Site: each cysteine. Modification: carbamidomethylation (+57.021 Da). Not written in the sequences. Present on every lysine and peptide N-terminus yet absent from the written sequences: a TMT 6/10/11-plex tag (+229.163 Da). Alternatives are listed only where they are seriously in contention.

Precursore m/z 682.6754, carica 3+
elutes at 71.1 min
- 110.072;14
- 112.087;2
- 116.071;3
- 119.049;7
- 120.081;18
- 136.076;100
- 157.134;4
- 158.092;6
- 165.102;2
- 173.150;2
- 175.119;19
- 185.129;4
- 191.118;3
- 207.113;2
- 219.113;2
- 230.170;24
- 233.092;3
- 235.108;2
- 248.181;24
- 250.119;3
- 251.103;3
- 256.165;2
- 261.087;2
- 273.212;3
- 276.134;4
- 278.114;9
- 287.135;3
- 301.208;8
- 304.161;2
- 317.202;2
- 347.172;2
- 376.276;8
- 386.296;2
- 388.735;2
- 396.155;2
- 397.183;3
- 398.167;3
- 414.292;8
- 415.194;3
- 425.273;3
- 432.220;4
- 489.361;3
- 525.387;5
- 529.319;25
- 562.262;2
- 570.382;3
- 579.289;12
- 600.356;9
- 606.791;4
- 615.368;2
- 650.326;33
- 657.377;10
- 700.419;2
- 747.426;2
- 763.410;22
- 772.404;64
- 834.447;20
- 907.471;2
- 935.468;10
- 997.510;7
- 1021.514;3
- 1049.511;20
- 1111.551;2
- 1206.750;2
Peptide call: AIDAGDYNYAIAFQER (99%)
Mods: only the fixed ones; Elemental formula: C89[13C]4H137N22[15N]O29; Matched intensity: 82%; Backbone bonds with an ion: 15 of 15; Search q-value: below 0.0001; From protein: Geranylgeranyl reductase (Synpcc7942_0385, Q31RA2); Protein positions: 208-223; Protein's organism: Synechococcus elongatus; Precursor neutral mass: 2045.004 Da; Stretches of unproven order: none
Ion assignments:
112.087 imm R-NH3
120.081 imm F
136.076 imm Y
157.134 int. AI-CO
158.092 y1-NH3
175.119 y1
185.129 int. AI
191.118 int. AF-CO
207.113 int. YA-CO
219.113 int. AF
230.170 intact tag
235.108 int. YA
250.119 int. YN-CO
256.165 int. AIA
273.212 a1
276.134 int. FQ
278.114 int. YN
287.135 y2-NH3
301.208 b1
304.161 y2
347.172 int. AFQ
386.296 a2
414.292 b2
415.194 y3-NH3
432.220 y3
529.319 b3
562.262 y4-NH3
579.289 y4
600.356 b4
650.326 y5
657.377 b5
763.410 y6
772.404 b6
834.447 y7
907.471 a7
935.468 b7
997.510 y8
1021.514 a8
1049.511 b8
1111.551 y9

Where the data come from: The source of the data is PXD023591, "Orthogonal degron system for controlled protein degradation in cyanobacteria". Sample organism: Synechococcus elongatus PCC 7942 = FACHB-805. The sample: strain: PCC 7942; method: TMT labelling, nanoLC-MS/MS Q Exactive HF-X, HCD DDA; mixed conditions: uninduced, 2 h induced, 4 h induced degron system (3 replicates each). The protein sample was treated with trypsin for digestion.